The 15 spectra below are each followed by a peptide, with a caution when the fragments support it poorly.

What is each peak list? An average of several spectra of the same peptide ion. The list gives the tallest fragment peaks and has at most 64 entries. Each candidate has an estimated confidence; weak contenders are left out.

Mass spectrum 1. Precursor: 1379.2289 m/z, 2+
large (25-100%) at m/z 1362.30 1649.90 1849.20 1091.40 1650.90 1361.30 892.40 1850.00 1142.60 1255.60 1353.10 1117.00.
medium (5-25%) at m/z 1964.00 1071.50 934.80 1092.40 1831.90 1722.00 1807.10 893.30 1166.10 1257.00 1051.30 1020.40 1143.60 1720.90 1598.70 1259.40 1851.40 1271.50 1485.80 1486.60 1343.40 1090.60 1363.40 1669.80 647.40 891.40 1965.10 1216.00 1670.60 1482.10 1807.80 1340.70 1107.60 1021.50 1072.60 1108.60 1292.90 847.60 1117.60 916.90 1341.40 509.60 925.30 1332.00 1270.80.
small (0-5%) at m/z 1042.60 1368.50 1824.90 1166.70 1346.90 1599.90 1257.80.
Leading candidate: QAQVVMHDQAPALIIAHSTVFEPVR
ID confidence: 99%
Peak annotations:
| m/z | ion |
|---|---|
| 647.40 | y5 |
| 847.60 | y7 +TV |
| 1071.50 | y9 +HS |
| 1142.60 | y10 +A |
| 1255.60 | y11 +I |
| 1649.90 | y15 |
| 1720.90 | y16 +A |
| 1849.20 | y17 +Q |
| 1964.00 | y18 +D |
| 1051.30 | y19²⁺ +H |
| 1166.10 | y21²⁺ +VM |
| 1831.90 | y17-NH3 |
| 1107.60 | y20-H2O²⁺ |
| 1270.80 | y23-H2O²⁺ |
| 891.40 | b8-H2O |
| 892.40 | b8-NH3 |
| 1020.40 | b9-NH3 |
| 1090.60 | b10-H2O |
| 1091.40 | b10-NH3 |
| 1485.80 | b14-NH3 |
| 1669.80 | b16-NH3 |
| 893.30 | b8-NH3+i |
| 1021.50 | b9-NH3+i |
| 1072.60 | y9+i |
| 1092.40 | b10-NH3+i |
| 1143.60 | y10+i |
| 1650.90 | y15+i |
| 1722.00 | y16+i |
| 1850.00 | y17+i |
| 1965.10 | y18+i |

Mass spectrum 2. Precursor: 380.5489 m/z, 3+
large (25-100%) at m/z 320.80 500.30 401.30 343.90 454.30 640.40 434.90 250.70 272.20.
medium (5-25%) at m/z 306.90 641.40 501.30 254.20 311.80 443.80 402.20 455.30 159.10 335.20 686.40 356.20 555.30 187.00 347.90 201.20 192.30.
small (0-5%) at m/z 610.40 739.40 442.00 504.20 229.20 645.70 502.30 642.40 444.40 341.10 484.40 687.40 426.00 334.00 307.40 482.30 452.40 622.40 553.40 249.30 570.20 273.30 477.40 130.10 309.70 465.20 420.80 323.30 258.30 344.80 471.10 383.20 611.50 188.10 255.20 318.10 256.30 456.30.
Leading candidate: RPSLWVEPR
ID confidence: 99%
Peak annotations:
| m/z | ion |
|---|---|
| 272.20 | y2 +PR |
| 401.30 | y3 +E |
| 500.30 | y4 +V |
| 250.70 | y4²⁺ |
| 686.40 | y5 +W |
| 343.90 | y5²⁺ |
| 443.80 | y7²⁺ +SL |
| 254.20 | b2 +RP |
| 454.30 | b4 +SL |
| 640.40 | b5 +W |
| 320.80 | b5²⁺ |
| 739.40 | b6 +V |
| 434.90 | b7²⁺ +E |
| 482.30 | y4-H2O |
| 622.40 | b5-H2O |
| 311.80 | b5-H2O²⁺ |
| 159.10 | imm(W) |
| 402.20 | y3+i |
| 455.30 | b4+i |
| 501.30 | y4+i |
| 641.40 | b5+i |
| 687.40 | y5+i |

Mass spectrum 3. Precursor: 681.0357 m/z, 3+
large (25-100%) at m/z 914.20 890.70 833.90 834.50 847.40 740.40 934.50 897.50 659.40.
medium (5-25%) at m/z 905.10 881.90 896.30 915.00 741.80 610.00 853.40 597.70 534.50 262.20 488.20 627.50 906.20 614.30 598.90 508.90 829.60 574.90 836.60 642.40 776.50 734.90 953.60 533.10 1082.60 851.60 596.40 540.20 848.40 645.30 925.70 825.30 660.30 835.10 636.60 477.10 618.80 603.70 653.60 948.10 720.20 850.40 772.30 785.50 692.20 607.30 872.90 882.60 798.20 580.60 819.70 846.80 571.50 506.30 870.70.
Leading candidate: TLPVNGVSDALVSEGNLLSR
ID confidence: 60%
Competing matches: other, 40%
Peak annotations:
| m/z | ion |
|---|---|
| 262.20 | y2 +SR |
| 488.20 | y4 +LL |
| 659.40 | y6 +GN |
| 914.20 | y18²⁺ |
| 534.50 | b11²⁺ |
| 627.50 | b13²⁺ +VS |
| 692.20 | b14²⁺ +E |
| 833.90 | b17²⁺ +GNL |
| 890.70 | b18²⁺ +L |
| 642.40 | y6-NH3 |
| 574.90 | b12-H2O²⁺ |
| 740.40 | a8 |
| 660.30 | y6+i |

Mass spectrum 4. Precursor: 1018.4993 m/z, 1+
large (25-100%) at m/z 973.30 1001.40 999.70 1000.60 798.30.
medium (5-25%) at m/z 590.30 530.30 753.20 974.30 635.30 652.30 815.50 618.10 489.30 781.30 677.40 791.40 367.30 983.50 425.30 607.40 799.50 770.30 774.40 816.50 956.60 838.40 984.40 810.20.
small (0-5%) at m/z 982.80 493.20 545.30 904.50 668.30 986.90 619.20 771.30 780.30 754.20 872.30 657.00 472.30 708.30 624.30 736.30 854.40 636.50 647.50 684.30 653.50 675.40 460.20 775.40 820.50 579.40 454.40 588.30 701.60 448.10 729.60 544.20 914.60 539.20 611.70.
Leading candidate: NLNFYYGK
ID confidence: 99%
Peak annotations:
| m/z | ion |
|---|---|
| 367.30 | y3 +YGK |
| 530.30 | y4 +Y |
| 677.40 | y5 +F |
| 791.40 | y6 +N |
| 489.30 | b4 |
| 652.30 | b5 +Y |
| 815.50 | b6 +Y |
| 798.30 | b6-NH3 |
| 816.50 | b6+i |

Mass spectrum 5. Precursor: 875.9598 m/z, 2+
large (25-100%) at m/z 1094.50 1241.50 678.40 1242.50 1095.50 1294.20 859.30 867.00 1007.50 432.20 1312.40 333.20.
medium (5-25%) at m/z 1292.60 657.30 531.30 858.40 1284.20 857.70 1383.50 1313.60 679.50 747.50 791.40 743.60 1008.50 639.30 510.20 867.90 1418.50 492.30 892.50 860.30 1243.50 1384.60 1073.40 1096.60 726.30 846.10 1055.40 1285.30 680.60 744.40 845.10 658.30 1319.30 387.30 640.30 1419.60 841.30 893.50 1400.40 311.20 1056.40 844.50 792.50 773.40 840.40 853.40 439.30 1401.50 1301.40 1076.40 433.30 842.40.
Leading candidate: Q[-17.0265]KQAAFSDTIFVVGTR
ID confidence: 99%
Peak annotations:
| m/z | ion |
|---|---|
| 333.20 | y3 +GTR |
| 432.20 | y4 +V |
| 531.30 | y5 +V |
| 678.40 | y6 +F |
| 791.40 | y7 +I |
| 892.50 | y8 +T |
| 1007.50 | y9 +D |
| 1094.50 | y10 +S |
| 1241.50 | y11 +F |
| 439.30 | b4 |
| 510.20 | b5 +A |
| 657.30 | b6 +F |
| 859.30 | b8 +SD |
| 1073.40 | b10 +TI |
| 773.40 | y7-H2O |
| 1076.40 | y10-H2O |
| 747.50 | y14-H2O²⁺ |
| 492.30 | b5-H2O |
| 639.30 | b6-H2O |
| 726.30 | b7-H2O |
| 841.30 | b8-H2O |
| 1055.40 | b10-H2O |
| 867.00 | p-H2O²⁺ |
| 433.30 | y4+i |
| 658.30 | b6+i |
| 679.50 | y6+i |
| 792.50 | y7+i |
| 860.30 | b8+i |
| 893.50 | y8+i |
| 1008.50 | y9+i |
| 1095.50 | y10+i |
| 1242.50 | y11+i |

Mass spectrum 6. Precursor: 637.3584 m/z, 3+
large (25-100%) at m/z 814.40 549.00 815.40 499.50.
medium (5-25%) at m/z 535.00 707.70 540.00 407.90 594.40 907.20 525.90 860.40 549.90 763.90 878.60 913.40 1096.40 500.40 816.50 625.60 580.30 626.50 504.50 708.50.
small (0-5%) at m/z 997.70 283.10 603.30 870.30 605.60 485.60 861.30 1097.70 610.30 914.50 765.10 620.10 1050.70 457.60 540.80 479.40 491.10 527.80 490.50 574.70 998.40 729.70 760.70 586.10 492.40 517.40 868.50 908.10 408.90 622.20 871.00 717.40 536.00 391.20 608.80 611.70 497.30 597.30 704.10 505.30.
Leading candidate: PGQTLLLHHVPNVLSER
ID confidence: 99%
Peak annotations:
| m/z | ion |
|---|---|
| 391.20 | y3 +SER |
| 603.30 | y5 +VL |
| 717.40 | y6 +N |
| 814.40 | y7 +P |
| 407.90 | y7²⁺ |
| 913.40 | y8 +V |
| 525.90 | y9²⁺ +H |
| 594.40 | y10²⁺ +H |
| 707.70 | y12²⁺ +LL |
| 763.90 | y13²⁺ +L |
| 878.60 | y15²⁺ +QT |
| 907.20 | y16²⁺ +G |
| 283.10 | b3 +PGQ |
| 497.30 | b5 +TL |
| 610.30 | b6 +L |
| 860.40 | b8 +LH |
| 499.50 | b9²⁺ +H |
| 1096.40 | b10 +V |
| 549.00 | b10²⁺ |
| 597.30 | b11²⁺ +P |
| 868.50 | b16²⁺ |
| 540.00 | b10-H2O²⁺ |
| 815.40 | y7+i |
| 861.30 | b8+i |
| 914.50 | y8+i |

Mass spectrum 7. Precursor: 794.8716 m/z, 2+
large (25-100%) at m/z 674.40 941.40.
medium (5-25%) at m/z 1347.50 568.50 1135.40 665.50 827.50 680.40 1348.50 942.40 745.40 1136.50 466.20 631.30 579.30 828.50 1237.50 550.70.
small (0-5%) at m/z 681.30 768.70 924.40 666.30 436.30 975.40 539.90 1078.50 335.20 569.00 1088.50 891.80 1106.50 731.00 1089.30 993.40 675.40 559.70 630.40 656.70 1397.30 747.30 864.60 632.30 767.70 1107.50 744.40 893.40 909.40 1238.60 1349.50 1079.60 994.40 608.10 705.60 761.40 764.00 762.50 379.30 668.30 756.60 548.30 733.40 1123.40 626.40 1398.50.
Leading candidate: QLPDGHNFTLMC[+57.0215]R
ID confidence: 99%
Peak annotations:
| m/z | ion |
|---|---|
| 335.20 | y2 +C[+57.0215]R |
| 466.20 | y3 +M |
| 579.30 | y4 +L |
| 680.40 | y5 +T |
| 827.50 | y6 +F |
| 941.40 | y7 +N |
| 1078.50 | y8 +H |
| 539.90 | y8²⁺ |
| 1135.40 | y9 +G |
| 568.50 | y9²⁺ |
| 1347.50 | y11 +PD |
| 674.40 | y11²⁺ |
| 731.00 | y12²⁺ +L |
| 924.40 | y7-NH3 |
| 665.50 | y11-H2O²⁺ |
| 436.30 | b4-H2O |
| 630.40 | b6-H2O |
| 631.30 | b6-NH3 |
| 745.40 | b7-NH3 |
| 993.40 | b9-NH3 |
| 1106.50 | b10-NH3 |
| 1237.50 | b11-NH3 |
| 632.30 | b6-NH3+i |
| 681.30 | y5+i |
| 828.50 | y6+i |
| 942.40 | y7+i |
| 994.40 | b9-NH3+i |
| 1079.60 | y8+i |
| 1107.50 | b10-NH3+i |
| 1136.50 | y9+i |
| 1238.60 | b11-NH3+i |
| 1348.50 | y11+i |

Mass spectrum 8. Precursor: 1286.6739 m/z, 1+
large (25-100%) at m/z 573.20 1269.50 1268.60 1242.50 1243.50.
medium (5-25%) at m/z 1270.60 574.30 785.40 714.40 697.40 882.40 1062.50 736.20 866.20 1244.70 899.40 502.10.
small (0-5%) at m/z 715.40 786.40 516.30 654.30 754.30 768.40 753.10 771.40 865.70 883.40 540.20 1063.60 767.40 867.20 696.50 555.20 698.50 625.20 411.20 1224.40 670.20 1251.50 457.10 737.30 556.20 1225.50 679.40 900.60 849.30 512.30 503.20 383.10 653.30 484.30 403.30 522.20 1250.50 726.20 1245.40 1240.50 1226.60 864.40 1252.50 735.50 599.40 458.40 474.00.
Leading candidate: Q[-17.0265]LYNAPTIVER
ID confidence: 99%
Peak annotations:
| m/z | ion |
|---|---|
| 714.40 | y6 |
| 785.40 | y7 +A |
| 899.40 | y8 +N |
| 1062.50 | y9 +Y |
| 573.20 | b5 |
| 697.40 | y6-NH3 |
| 882.40 | y8-NH3 |
| 555.20 | b5-H2O |
| 1268.60 | p-H2O |
| 1269.50 | p-NH3 |
| 574.30 | b5+i |
| 698.50 | y6-NH3+i |
| 715.40 | y6+i |
| 786.40 | y7+i |
| 883.40 | y8-NH3+i |
| 900.60 | y8+i |
| 1063.60 | y9+i |

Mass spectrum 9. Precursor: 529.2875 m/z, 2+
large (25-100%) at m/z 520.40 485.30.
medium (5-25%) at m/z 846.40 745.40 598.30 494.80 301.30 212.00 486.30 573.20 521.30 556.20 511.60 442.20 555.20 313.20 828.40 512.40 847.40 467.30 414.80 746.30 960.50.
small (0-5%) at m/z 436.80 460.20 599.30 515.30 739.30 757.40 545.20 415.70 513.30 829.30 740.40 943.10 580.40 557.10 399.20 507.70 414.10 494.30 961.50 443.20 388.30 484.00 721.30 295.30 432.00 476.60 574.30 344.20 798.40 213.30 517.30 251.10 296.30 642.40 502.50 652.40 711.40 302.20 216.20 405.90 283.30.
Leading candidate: PNTFLPSPGK
ID confidence: 99%
Peak annotations:
| m/z | ion |
|---|---|
| 301.30 | y3 +PGK |
| 388.30 | y4 +S |
| 485.30 | y5 +P |
| 598.30 | y6 +L |
| 745.40 | y7 +F |
| 846.40 | y8 +T |
| 960.50 | y9 +N |
| 212.00 | b2 +PN |
| 313.20 | b3 +T |
| 460.20 | b4 +F |
| 573.20 | b5 +L |
| 757.40 | b7 +PS |
| 283.30 | y3-H2O |
| 467.30 | y5-H2O |
| 580.40 | y6-H2O |
| 828.40 | y8-H2O |
| 442.20 | b4-H2O |
| 555.20 | b5-H2O |
| 556.20 | b5-NH3 |
| 652.40 | b6-H2O |
| 739.30 | b7-H2O |
| 520.40 | p-H2O²⁺ |
| 486.30 | y5+i |
| 557.10 | b5-NH3+i |
| 574.30 | b5+i |
| 599.30 | y6+i |
| 746.30 | y7+i |
| 829.30 | y8-H2O+i |
| 847.40 | y8+i |
| 961.50 | y9+i |

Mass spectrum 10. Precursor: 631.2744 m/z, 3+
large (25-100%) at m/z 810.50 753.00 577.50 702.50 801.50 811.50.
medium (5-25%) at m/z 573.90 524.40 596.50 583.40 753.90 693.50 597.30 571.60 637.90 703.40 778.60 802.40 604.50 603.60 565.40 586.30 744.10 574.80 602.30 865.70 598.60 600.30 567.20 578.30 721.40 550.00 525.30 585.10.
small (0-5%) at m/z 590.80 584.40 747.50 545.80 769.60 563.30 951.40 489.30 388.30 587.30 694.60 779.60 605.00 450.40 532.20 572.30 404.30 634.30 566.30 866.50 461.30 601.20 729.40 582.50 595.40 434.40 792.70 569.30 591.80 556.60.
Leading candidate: SGQDTEQVM[+15.9949]EHAESATR
ID confidence: 99%
Peak annotations:
| m/z | ion |
|---|---|
| 563.30 | y5 |
| 634.30 | y6 +A |
| 524.40 | y9²⁺ +M[+15.9949]EH |
| 573.90 | y10²⁺ +V |
| 637.90 | y11²⁺ +Q |
| 702.50 | y12²⁺ +E |
| 753.00 | y13²⁺ +T |
| 810.50 | y14²⁺ +D |
| 583.40 | y15³⁺ +Q |
| 489.30 | b5 |
| 693.50 | y12-H2O²⁺ |
| 801.50 | y14-H2O²⁺ |

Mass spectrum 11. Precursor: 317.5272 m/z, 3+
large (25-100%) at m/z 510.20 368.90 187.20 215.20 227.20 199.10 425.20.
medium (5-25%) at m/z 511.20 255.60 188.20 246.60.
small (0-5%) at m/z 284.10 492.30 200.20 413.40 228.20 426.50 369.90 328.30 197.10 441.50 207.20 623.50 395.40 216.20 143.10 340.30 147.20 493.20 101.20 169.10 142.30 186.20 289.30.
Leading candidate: TLLIPEHK
ID confidence: 99%
Peak annotations:
| m/z | ion |
|---|---|
| 413.40 | y3 +EHK |
| 510.20 | y4 +P |
| 255.60 | y4²⁺ |
| 368.90 | y6²⁺ +LI |
| 425.20 | y7²⁺ +L |
| 215.20 | b2 +TL |
| 328.30 | b3 +L |
| 492.30 | y4-H2O |
| 197.10 | b2-H2O |
| 187.20 | a2 |
| 493.20 | y4-H2O+i |
| 511.20 | y4+i |

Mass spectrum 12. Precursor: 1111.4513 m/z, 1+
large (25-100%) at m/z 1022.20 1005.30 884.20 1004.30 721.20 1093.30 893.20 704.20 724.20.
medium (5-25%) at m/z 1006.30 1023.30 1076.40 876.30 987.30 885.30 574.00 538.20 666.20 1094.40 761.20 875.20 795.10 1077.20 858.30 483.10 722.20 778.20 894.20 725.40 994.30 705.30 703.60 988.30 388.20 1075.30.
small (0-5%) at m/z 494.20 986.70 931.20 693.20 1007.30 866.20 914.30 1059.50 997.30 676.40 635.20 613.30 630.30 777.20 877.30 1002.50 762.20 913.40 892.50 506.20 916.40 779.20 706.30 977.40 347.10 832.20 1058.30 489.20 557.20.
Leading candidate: NIC[+57.0215]WFGDEA
ID confidence: 99%
Peak annotations:
| m/z | ion |
|---|---|
| 538.20 | y5 |
| 724.20 | y6 +W |
| 884.20 | y7 +C[+57.0215] |
| 574.00 | b4 |
| 721.20 | b5 +F |
| 893.20 | b7 +GD |
| 1022.20 | b8 +E |
| 875.20 | b7-H2O |
| 1004.30 | b8-H2O |
| 1005.30 | b8-NH3 |
| 1093.30 | p-H2O |
| 722.20 | b5+i |
| 885.30 | y7+i |
| 894.20 | b7+i |
| 1006.30 | b8-NH3+i |
| 1023.30 | b8+i |

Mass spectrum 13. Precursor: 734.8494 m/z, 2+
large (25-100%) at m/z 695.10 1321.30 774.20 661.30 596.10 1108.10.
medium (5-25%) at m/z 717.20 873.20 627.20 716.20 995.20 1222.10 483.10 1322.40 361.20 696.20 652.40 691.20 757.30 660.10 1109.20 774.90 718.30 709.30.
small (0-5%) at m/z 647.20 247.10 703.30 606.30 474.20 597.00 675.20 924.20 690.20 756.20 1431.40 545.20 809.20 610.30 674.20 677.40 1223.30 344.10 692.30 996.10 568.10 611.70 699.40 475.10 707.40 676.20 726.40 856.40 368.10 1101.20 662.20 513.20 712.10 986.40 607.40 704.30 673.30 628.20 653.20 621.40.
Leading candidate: Q[-17.0265]QQDLVNDALNVE
ID confidence: 99%
Peak annotations:
| m/z | ion |
|---|---|
| 545.20 | y5 |
| 660.10 | y6 +D |
| 774.20 | y7 +N |
| 873.20 | y8 +V |
| 986.40 | y9 +L |
| 483.10 | b4 |
| 596.10 | b5 +L |
| 695.10 | b6 +V |
| 809.20 | b7 +N |
| 924.20 | b8 +D |
| 995.20 | b9 +A |
| 1321.30 | b12 +LNV |
| 756.20 | y7-H2O |
| 568.10 | a5 |
| 597.00 | b5+i |
| 696.20 | b6+i |
| 996.10 | b9+i |
| 1322.40 | b12+i |

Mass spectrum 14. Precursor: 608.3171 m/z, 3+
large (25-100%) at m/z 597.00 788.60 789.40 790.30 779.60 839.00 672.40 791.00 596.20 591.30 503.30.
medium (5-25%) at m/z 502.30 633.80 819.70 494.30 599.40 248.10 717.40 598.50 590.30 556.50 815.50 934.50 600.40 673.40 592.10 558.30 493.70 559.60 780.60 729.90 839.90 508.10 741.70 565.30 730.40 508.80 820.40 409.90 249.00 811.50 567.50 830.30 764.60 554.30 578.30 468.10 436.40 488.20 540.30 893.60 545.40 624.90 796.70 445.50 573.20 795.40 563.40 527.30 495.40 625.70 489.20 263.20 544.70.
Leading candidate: SRDLTVFDATC[+57.0215]PLVTK
ID confidence: 99%
Peak annotations:
| m/z | ion |
|---|---|
| 248.10 | y2 +TK |
| 717.40 | y6 |
| 409.90 | y7²⁺ +T |
| 445.50 | y8²⁺ +A |
| 573.20 | b5 |
| 672.40 | b6 +V |
| 934.50 | b8 +FD |
| 468.10 | b8²⁺ |
| 633.80 | b11²⁺ +ATC[+57.0215] |
| 788.60 | b14²⁺ +PLV |
| 839.00 | b15²⁺ +T |
| 540.30 | y5-NH3 |
| 624.90 | b11-H2O²⁺ |
| 729.90 | b13-H2O²⁺ |
| 779.60 | b14-H2O²⁺ |
| 673.40 | b6+i |

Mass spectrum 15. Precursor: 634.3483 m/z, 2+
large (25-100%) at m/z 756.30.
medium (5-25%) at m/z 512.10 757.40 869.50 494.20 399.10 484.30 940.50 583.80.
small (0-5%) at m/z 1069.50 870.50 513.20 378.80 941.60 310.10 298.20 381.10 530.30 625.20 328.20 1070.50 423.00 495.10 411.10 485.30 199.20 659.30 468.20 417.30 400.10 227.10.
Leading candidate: TPEAIPELLER
ID confidence: 99%
Peak annotations:
| m/z | ion |
|---|---|
| 530.30 | y4 |
| 756.30 | y6 +PE |
| 378.80 | y6²⁺ |
| 869.50 | y7 +I |
| 940.50 | y8 +A |
| 1069.50 | y9 +E |
| 583.80 | y10²⁺ +P |
| 399.10 | b4 |
| 512.10 | b5 +I |
| 310.10 | b3-H2O |
| 381.10 | b4-H2O |
| 494.20 | b5-H2O |
| 484.30 | a5 |
| 495.10 | b5-H2O+i |
| 757.40 | y6+i |
| 870.50 | y7+i |
| 941.60 | y8+i |
| 1070.50 | y9+i |

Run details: Sample: Escherichia coli. Fragmentation | CID. MS2 resolution: low (0.5 m/z tolerance).